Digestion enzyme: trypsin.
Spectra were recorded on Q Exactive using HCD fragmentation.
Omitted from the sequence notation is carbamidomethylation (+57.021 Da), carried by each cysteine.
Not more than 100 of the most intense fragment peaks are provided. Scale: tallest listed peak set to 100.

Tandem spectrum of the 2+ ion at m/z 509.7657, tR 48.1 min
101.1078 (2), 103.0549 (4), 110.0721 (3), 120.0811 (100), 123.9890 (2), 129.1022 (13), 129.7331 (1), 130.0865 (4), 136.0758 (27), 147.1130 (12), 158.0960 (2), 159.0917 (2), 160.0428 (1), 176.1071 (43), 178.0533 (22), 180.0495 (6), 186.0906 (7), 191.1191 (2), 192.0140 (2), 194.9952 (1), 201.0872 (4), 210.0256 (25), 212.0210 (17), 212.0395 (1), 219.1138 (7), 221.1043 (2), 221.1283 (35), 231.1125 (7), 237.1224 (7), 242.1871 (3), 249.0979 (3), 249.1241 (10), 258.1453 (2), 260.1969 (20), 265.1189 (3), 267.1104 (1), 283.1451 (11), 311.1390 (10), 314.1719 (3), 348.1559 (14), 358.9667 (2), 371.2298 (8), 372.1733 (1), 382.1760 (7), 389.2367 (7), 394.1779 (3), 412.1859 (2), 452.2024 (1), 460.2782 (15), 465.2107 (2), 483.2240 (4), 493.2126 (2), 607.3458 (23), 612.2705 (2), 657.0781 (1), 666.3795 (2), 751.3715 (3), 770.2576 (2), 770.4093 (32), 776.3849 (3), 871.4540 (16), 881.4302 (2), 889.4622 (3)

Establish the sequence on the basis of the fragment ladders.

A precursor at m/z 509.7657 with charge 2+ means a neutral mass of 1017.517 Da.

From a start of water plus a proton (19.018), the y ions read from the C-terminal end:
y1 147.1130: +128.0952 = K
y2 260.1969: +113.0839 = L/I
y3 389.2367: +129.0398 = E
y4 460.2782: +71.0415 = A
y5 607.3458: +147.0676 = F
y6 770.4093: +163.0635 = Y
y7 871.4540: +101.0447 = T
Taking the last y ion from MH+ leaves 147.07 = F

We read the b series from the N-terminus, starting from a proton (1.007):
b2 249.1241: +248.1168 = possibly F + T
b3 412.1859: +163.0618 = Y

Record: peptide FTYFAELK, matched; mass 1017.517 Da, calculated. Telling L from I takes more than these masses.

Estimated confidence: 0.99
Assigned peaks:
- immonium K, 101.11
- immonium F, 120.08
- y1-H2O, 129.10
- y1-NH3, 130.09
- immonium Y, 136.08
- y1, 147.11
- internal FA-CO, 191.12
- internal AE, 201.09
- internal FA, 219.11
- a2, 221.13
- b2-H2O, 231.11
- internal TY-CO, 237.12
- y2-H2O, 242.19
- b2, 249.12
- y2, 260.20
- internal TY, 265.12
- internal YF-CO, 283.15
- internal YF, 311.14
- internal AEL, 314.17
- internal FAE, 348.16
- y3-H2O, 371.23
- internal YFA, 382.18
- y3, 389.24
- b3-H2O, 394.18
- b3, 412.19
- y4, 460.28
- internal TYFA, 483.22
- y5, 607.35
- y6, 770.41
- y7, 871.45